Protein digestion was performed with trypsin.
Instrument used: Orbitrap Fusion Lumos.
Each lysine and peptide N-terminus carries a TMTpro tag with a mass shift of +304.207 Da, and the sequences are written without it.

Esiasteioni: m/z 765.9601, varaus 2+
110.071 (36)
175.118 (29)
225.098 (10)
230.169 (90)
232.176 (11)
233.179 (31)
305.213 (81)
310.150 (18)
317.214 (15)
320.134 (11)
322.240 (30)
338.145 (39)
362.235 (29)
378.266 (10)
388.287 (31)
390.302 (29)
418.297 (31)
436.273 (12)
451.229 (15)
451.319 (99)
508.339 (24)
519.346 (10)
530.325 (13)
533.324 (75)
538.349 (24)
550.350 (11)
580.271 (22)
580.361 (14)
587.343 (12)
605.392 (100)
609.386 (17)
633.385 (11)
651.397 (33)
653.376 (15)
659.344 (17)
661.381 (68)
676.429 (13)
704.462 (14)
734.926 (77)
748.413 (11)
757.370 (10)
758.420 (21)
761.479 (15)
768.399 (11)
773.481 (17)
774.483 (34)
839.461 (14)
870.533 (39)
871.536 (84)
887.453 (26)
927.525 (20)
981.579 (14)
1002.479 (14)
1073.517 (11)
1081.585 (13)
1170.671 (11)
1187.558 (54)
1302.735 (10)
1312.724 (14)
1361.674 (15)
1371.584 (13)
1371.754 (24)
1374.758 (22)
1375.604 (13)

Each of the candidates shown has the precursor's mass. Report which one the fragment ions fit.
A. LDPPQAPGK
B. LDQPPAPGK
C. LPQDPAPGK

B. Matched b and y fragment ions: 6 for A, 9 for B and 6 for C.

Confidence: very high
Ions assigned: 305.21 is cleaved tag, 390.30 is a1, 418.30 is b1, 451.32 is y1, 508.34 is y2, 533.32 is b2, 605.39 is y3, 633.39 is a3, 661.38 is b3, 676.43 is y4, 773.48 is y5, 870.53 is y6